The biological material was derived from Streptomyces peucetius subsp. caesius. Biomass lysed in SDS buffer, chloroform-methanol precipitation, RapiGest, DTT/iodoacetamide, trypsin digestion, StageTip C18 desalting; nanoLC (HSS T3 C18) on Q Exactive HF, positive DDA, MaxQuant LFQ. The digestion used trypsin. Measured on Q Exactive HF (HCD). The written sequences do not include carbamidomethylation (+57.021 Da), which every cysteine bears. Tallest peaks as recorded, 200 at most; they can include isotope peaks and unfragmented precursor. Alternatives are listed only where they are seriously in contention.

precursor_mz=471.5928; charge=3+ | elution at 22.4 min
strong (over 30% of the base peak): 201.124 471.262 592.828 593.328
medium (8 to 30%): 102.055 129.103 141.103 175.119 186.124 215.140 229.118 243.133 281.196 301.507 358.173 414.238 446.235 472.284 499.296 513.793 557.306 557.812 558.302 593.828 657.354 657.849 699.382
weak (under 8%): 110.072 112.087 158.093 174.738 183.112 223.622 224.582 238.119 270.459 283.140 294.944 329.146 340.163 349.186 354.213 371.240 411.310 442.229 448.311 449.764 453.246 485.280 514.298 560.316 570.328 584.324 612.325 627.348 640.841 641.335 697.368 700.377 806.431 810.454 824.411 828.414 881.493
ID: VEASGAALRPASGAR (confidence 0.99)
PTMs: none
Molecular formula: C58H101N21O20
Precursor mass error: +2.4 ppm
Share of listed intensity explained: 52%
Backbone bonds with an ion: 9 of 14
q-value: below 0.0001
Protein match: Type VII secretion protein EccE (eccE, A0ABY6ICL6)
Observed mass: 1411.757 Da
Marked peaks: 102.055 imm(E), 112.087 imm(R-NH3), 158.093 y1-NH3, 175.119 y1, 201.124 a2, 229.118 b2, 349.186 y7-NH3 2+, 414.238 y8 2+, 449.764 y9 2+, 485.280 y10 2+, 513.793 y11 2+, 514.298 y11 2+ isotope, 557.306 y12 2+, 557.812 y12 2+ isotope, 558.302 y6, 584.324 y13-NH3 2+, 592.828 y13 2+, 593.328 y13 2+ isotope, 593.828 y13 2+ 2nd isotope, 657.354 y14 2+, 697.368 y7-NH3, 810.454 y8-NH3, 881.493 y9-NH3